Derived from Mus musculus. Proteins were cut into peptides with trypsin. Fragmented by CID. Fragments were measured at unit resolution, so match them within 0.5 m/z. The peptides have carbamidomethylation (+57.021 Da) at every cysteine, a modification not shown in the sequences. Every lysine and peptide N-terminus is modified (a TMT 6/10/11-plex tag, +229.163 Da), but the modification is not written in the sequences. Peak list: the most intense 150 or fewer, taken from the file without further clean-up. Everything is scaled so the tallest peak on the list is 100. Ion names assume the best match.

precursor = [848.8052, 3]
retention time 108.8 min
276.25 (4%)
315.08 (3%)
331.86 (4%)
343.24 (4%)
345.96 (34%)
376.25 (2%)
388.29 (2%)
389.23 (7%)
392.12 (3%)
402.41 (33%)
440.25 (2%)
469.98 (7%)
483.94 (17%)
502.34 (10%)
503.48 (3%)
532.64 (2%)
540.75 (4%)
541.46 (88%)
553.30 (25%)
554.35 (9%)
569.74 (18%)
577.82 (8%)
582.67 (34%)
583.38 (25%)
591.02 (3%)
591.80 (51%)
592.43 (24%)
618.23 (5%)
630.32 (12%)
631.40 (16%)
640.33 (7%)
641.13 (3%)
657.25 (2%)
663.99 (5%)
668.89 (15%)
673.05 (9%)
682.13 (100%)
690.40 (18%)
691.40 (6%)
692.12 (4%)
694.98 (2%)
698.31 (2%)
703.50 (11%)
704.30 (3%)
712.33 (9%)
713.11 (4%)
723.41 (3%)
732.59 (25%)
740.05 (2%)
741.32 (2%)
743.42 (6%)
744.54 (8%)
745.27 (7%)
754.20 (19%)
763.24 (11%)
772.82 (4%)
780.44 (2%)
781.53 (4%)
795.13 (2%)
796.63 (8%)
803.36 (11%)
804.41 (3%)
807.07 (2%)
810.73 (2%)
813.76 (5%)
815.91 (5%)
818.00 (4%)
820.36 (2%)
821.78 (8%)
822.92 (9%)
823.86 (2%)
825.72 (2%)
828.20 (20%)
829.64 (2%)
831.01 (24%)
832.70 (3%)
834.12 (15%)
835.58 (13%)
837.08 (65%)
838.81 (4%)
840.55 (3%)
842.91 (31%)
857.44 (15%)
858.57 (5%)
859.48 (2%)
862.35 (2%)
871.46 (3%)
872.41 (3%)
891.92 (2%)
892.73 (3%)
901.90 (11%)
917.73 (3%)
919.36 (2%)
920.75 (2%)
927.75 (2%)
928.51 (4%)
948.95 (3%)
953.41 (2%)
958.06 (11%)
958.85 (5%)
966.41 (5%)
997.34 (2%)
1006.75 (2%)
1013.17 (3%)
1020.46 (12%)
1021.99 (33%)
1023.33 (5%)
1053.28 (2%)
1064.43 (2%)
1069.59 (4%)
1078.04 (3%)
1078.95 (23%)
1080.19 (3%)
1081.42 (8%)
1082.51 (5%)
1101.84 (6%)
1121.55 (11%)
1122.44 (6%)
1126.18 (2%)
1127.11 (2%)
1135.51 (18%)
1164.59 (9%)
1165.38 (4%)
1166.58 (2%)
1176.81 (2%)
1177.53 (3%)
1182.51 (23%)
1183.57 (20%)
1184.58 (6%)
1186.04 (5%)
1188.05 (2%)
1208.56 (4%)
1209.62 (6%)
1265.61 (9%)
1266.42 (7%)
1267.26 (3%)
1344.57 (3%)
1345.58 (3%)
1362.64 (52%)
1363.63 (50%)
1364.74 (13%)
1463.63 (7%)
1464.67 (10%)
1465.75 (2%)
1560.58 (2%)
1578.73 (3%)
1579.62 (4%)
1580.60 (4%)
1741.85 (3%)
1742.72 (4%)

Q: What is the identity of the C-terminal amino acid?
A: Residue: arginine (R).

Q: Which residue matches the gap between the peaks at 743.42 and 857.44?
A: The difference is 114.02, which corresponds to asparagine (N), residue mass 114.04.

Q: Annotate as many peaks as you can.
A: 389.23 y3, 502.34 y4, 630.32 y5, 743.42 y6, 857.44 y7, 1020.46 y8, 1121.55 y9, 1208.56 y10, 1265.61 y11, 1362.64 y12, 682.13 y12(2+), 1463.63 y13, 732.59 y13(2+), 1578.73 y14, 1741.85 y15, 871.46 y15(2+), 343.24 b1, 440.25 b2, 553.30 b3, 690.40 b4, 345.96 b4(2+), 803.36 b5, 402.41 b5(2+), 966.41 b6, 483.94 b6(2+), 1081.42 b7, 541.46 b7(2+), 1182.51 b8, 591.80 b8(2+), 668.89 b10(2+), 712.33 b11(2+), 763.24 b12(2+), 901.90 b14(2+), 958.06 b15(2+), 1021.99 b16(2+), 1078.95 b17(2+), 1135.51 b18(2+), 1164.59 b8-H2O, 703.50 b11-H2O(2+), 835.58 b13-H2O(2+), 842.91 p-H2O(3+), 503.48 y4 isotope, 554.35 b3 isotope, 691.40 b4 isotope, 804.41 b5 isotope, 858.57 y7 isotope, 1082.51 b7 isotope, 1122.44 y9 isotope, 1183.57 b8 isotope, 1266.42 y11 isotope, 1363.63 y12 isotope, 1579.62 y14 isotope

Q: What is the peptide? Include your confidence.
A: LPLHLYDTPGSTYNLQILTR 99%

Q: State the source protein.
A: E3 ubiquitin-protein ligase HECTD1 (Hectd1, Q69ZR2), residues 983 to 1002.